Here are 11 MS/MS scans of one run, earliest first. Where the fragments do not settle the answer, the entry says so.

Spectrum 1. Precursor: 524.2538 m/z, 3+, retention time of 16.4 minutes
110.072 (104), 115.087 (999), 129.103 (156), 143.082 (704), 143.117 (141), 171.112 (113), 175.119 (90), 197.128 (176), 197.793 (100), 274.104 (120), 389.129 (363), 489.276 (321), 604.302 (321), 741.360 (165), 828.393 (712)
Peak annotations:
110.072 Imm-H
115.087 a2
143.082 b2
143.117 internal-AV-CO
171.112 internal-AV
175.119 y1
274.104 internal-SGE
389.129 internal-DSGE
489.276 y5
604.302 y6
741.360 y7
828.393 y8
First choice: AAVDSGEISHDSAVGR
Certainty: fairly confident

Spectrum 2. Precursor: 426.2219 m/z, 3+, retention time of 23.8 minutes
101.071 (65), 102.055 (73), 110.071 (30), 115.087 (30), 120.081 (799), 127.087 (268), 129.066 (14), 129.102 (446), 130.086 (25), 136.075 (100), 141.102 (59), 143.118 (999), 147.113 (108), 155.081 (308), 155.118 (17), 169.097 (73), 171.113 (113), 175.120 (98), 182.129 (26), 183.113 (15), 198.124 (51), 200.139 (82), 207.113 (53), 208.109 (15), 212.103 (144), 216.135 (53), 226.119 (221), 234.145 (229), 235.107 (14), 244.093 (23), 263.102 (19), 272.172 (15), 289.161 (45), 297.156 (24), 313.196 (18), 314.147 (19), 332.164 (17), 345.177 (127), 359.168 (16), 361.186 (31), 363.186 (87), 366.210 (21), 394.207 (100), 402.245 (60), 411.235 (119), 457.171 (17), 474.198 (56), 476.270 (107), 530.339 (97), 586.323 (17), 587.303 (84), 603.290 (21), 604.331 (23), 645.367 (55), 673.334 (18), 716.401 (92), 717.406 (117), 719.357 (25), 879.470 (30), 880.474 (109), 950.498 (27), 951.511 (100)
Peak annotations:
101.071 Imm-Q
102.055 Imm-E
120.081 Imm-F
129.102 y1-H2O
130.086 y1-NH3
147.113 y1
182.129 b2-H2O
183.113 b2-NH3
200.139 b2
216.135 y2-H2O
234.145 y2
345.177 y3-H2O
359.168 internal-PNF
363.186 y3
394.207 b4-NH3
411.235 b4
474.198 internal-PNFD
476.270 y4
586.323 y5-H2O
587.303 y5-NH3
604.331 y5
673.334 b6
719.357 y6
First choice: KAPNFDQLESK
Certainty: confident

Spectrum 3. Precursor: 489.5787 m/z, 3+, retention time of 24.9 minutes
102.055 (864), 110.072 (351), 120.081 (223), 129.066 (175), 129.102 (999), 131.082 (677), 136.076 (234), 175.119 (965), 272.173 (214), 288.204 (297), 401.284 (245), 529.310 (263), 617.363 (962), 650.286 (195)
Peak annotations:
102.055 Imm-E
110.072 Imm-H
129.066 b2
175.119 y1
288.204 y2
401.284 y3
617.363 y5
650.286 b7
First choice: AGHGPTEAESELIR
Certainty: fairly confident

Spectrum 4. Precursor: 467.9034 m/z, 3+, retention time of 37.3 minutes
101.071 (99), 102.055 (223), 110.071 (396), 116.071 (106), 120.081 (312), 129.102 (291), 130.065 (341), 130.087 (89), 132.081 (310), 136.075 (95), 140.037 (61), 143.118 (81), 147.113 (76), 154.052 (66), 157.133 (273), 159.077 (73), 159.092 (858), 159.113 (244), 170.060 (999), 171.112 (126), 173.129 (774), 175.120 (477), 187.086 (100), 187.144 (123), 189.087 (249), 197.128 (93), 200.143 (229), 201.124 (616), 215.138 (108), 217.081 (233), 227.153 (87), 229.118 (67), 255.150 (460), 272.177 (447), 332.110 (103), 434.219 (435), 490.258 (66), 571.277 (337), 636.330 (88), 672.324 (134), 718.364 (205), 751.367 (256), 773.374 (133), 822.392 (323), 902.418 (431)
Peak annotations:
102.055 Imm-E
110.071 Imm-H
159.092 Imm-W
175.120 y1
272.177 a2
434.219 y4
571.277 y5
672.324 y6
773.374 y7
902.418 y8
First choice: WLTVETTHGAMR
Certainty: confident

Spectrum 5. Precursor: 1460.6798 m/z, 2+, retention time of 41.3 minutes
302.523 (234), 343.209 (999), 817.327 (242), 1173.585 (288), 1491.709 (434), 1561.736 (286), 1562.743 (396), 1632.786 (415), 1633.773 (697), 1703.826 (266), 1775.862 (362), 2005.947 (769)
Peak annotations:
343.209 y3
817.327 b7
1173.585 y12
1561.736 y16
1562.743 y16 isotope
1632.786 y17
1703.826 y18
First choice: SDNKENEVTEAAAATSETAAGTTQAEPAR
Certainty: tentative

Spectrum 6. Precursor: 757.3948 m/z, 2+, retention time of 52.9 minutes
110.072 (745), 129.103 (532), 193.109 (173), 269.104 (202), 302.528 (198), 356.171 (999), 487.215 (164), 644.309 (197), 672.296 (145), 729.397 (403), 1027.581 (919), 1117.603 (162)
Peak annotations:
110.072 Imm-H
129.103 y1-H2O
269.104 internal-HM
356.171 b3
487.215 b4
1027.581 y10
First choice: FAHMPLVLGETGNK
Certainty: tentative

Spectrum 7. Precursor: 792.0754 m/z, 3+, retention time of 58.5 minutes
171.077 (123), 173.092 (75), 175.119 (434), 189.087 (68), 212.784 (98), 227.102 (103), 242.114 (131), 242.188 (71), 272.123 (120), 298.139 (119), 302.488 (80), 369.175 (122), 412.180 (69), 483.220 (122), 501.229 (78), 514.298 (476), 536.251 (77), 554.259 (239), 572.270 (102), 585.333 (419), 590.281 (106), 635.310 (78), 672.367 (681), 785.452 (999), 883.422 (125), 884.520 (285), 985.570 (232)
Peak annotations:
171.077 b2-H2O
173.092 internal-TA
175.119 y1
189.087 b2
227.102 internal-PE
272.123 b3-H2O
298.139 internal-APE
369.175 internal-AAPE
501.229 b6-H2O
514.298 y4
572.270 b7-H2O
585.333 y5
590.281 b7
672.367 y6
785.452 y7
884.520 y8
985.570 y9
First choice: TSTASAAPEAATATSATVISAPIER
Certainty: fairly confident

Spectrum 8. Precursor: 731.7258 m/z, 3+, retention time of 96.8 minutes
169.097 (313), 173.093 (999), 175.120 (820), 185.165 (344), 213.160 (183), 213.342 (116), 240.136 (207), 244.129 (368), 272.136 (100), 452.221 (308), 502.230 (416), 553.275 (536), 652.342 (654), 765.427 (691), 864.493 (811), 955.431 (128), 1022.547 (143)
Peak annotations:
169.097 internal-AP
173.093 b2
175.120 y1
185.165 internal-IV-CO
213.160 internal-IV
240.136 internal-AAP
244.129 b3
272.136 y2-NH3
452.221 y3
502.230 internal-PAAFD
553.275 y4
652.342 y5
765.427 y6
864.493 y7
First choice: TAAPAAFDPTTATIVIVTYNR
Certainty: fairly confident

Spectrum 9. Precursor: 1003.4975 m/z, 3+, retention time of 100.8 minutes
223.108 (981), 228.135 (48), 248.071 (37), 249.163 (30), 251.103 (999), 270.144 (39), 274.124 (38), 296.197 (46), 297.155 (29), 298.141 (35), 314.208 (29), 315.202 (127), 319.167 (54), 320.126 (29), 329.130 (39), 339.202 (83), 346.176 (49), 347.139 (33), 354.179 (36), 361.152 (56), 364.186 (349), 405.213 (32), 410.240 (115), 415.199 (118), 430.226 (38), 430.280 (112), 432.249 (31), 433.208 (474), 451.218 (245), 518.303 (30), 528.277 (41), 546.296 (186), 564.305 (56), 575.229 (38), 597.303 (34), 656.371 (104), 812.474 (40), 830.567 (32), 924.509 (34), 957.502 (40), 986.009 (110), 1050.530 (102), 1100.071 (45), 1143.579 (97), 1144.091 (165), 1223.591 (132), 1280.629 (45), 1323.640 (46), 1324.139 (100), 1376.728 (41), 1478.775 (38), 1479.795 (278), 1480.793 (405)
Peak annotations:
223.108 a2
248.071 internal-C[Carbamidomethyl]S
251.103 b2
274.124 internal-LC[Carbamidomethyl]
296.197 internal-LSL-H2O
298.141 internal-PEA
314.208 internal-LSL
329.130 internal-C[Carbamidomethyl]SV-H2O
346.176 b3-H2O
347.139 internal-C[Carbamidomethyl]SV
361.152 internal-SLC[Carbamidomethyl]
364.186 b3
430.280 y4
433.208 b4-H2O
451.218 b4
546.296 b5-H2O
564.305 b5
656.371 y6
812.474 y7
First choice: SYLSLC[Carbamidomethyl]SVEGGMEIEELAVERPEALAR
Certainty: fairly confident

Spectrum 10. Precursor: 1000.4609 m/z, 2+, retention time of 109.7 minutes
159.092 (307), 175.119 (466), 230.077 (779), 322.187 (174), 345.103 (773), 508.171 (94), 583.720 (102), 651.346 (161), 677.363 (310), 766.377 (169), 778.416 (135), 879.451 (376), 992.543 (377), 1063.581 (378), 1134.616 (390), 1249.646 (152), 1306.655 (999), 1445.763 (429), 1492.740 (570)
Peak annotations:
159.092 Imm-W
175.119 y1
230.077 b2
322.187 y2
345.103 b3
508.171 b4
651.346 y5
766.377 y6
879.451 y7
992.543 y8
1063.581 y9
1134.616 y10
1249.646 y11
1306.655 y12
1492.740 y13
First choice: NDDYWGDAALLDTVEFR
Certainty: confident

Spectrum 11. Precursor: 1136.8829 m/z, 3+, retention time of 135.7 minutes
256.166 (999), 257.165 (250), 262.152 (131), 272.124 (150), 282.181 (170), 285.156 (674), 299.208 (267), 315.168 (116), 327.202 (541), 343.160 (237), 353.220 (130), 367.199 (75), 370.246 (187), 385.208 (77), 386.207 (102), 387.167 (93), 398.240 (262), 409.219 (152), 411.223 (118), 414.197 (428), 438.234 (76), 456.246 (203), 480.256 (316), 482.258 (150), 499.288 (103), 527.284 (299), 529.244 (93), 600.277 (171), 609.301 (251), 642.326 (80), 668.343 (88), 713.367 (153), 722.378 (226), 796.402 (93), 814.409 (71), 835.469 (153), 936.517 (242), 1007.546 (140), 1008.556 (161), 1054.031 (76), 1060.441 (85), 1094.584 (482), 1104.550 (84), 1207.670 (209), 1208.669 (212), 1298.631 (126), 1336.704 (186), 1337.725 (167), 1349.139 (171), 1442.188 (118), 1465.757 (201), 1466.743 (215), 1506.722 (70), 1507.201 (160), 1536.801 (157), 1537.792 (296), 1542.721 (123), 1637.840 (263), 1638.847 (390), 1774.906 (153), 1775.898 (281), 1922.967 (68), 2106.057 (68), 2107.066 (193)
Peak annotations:
256.166 b3
262.152 y2
272.124 internal-AAE
285.156 internal-AAAA
299.208 a4
327.202 b4
343.160 internal-AAAE
370.246 a5
387.167 internal-AEW
398.240 b5
409.219 y3
480.256 y4
499.288 a6
527.284 b6
609.301 y5
713.367 b7
722.378 y6
796.402 b8-H2O
814.409 b8
835.469 y7
936.517 y8
1007.546 y9
1008.556 y9 isotope
1094.584 y10
1207.670 y11
1208.669 y11 isotope
1336.704 y12
1465.757 y13
1536.801 y14
1637.840 y15
1638.847 y15 isotope
1774.906 y16
1775.898 y16 isotope
2106.057 y19
First choice: IAAAAEWTGDTDTPSFHTAEEISATLLEAFSR
Certainty: confident

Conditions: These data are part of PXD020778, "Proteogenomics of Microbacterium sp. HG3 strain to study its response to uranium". This sample is of Microbacterium sp. origin. Recorded for this sample: strain: HG3. Proteins were digested with trypsin. The instrument used was Q Exactive HF.